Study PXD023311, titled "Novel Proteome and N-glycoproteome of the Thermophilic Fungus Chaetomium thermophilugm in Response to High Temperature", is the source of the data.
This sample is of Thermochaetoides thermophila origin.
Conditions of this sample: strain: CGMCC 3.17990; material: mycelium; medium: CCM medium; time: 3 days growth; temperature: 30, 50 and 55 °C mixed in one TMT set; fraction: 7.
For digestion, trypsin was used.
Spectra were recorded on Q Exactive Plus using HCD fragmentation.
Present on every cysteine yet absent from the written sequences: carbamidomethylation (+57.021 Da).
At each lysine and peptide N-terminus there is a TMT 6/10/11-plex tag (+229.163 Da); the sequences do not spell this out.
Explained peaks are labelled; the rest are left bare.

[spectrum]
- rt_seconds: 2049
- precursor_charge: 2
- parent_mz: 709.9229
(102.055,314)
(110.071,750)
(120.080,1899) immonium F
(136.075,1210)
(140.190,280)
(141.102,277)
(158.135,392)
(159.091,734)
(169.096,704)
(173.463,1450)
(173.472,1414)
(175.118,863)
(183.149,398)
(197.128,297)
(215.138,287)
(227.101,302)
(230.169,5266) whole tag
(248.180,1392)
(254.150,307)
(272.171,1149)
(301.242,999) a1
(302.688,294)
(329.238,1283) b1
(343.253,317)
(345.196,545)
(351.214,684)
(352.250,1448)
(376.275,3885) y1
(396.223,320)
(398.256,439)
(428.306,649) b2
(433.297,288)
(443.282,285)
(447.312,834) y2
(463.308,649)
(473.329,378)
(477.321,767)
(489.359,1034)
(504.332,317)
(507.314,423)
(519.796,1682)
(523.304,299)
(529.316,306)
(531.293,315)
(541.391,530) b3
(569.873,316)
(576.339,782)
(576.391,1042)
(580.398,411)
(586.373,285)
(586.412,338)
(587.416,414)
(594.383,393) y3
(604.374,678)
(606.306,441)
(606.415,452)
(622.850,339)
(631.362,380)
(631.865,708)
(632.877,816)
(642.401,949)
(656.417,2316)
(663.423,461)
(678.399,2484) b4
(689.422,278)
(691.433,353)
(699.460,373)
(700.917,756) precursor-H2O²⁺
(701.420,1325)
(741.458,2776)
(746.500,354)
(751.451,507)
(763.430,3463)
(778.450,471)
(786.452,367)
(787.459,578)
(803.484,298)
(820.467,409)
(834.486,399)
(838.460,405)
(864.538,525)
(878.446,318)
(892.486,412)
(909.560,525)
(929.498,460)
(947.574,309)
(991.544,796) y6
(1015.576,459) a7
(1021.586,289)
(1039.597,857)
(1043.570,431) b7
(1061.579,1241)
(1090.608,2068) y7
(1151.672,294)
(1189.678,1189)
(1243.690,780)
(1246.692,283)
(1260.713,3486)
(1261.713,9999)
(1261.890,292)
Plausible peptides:
- VVLDFFAK and a sodium ion in place of a proton (+21.982 Da), position not fixed by the fragments: high, 90%
Taxon: Chaetomium thermophilum